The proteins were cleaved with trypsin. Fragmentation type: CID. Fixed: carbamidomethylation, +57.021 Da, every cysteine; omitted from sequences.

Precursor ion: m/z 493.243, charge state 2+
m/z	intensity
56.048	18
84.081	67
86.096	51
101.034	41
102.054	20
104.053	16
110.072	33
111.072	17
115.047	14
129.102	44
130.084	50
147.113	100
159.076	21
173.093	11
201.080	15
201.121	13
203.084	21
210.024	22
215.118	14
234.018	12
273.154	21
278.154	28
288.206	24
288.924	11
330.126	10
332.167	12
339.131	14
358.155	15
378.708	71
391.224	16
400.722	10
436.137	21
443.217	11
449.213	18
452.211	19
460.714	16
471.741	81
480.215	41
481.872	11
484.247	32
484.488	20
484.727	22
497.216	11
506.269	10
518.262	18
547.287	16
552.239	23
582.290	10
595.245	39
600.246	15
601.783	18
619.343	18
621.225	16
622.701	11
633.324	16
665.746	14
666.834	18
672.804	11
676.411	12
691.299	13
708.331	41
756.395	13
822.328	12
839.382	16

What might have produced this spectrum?
1. [Carbamyl]-GEHLDIMK | 85%

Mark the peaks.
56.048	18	none
84.081	67	imm K-NH3
86.096	51	imm L/I
101.034	41	b1
102.054	20	imm E
104.053	16	imm M
110.072	33	imm H
111.072	17	none
115.047	14	none
129.102	44	y1-H2O
130.084	50	y1-NH3
147.113	100	y1
159.076	21	none
173.093	11	none
201.080	15	none
201.121	13	none
203.084	21	none
210.024	22	none
215.118	14	none
234.018	12	none
273.154	21	none
278.154	28	y2
288.206	24	none
288.924	11	none
330.126	10	none
332.167	12	none
339.131	14	none
358.155	15	none
378.708	71	y6(2+)
391.224	16	none
400.722	10	none
436.137	21	none
443.217	11	none
449.213	18	none
452.211	19	none
460.714	16	none
471.741	81	none
480.215	41	b4
481.872	11	none
484.247	32	none
484.488	20	none
484.727	22	parent-NH3(2+)
497.216	11	none
506.269	10	y4
518.262	18	none
547.287	16	none
552.239	23	none
582.290	10	none
595.245	39	b5
600.246	15	none
601.783	18	none
619.343	18	y5
621.225	16	none
622.701	11	none
633.324	16	none
665.746	14	none
666.834	18	none
672.804	11	none
676.411	12	none
691.299	13	none
708.331	41	b6
756.395	13	y6
822.328	12	none
839.382	16	b7

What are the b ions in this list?
b1, b4, b5, b6 and b7.

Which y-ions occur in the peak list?
y1, y2, y4, y5 and y6.

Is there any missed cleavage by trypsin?
There are none.

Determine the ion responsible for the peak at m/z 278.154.
At m/z 278.154: y2, corresponding to the last 2 residues (MK), charge 1+.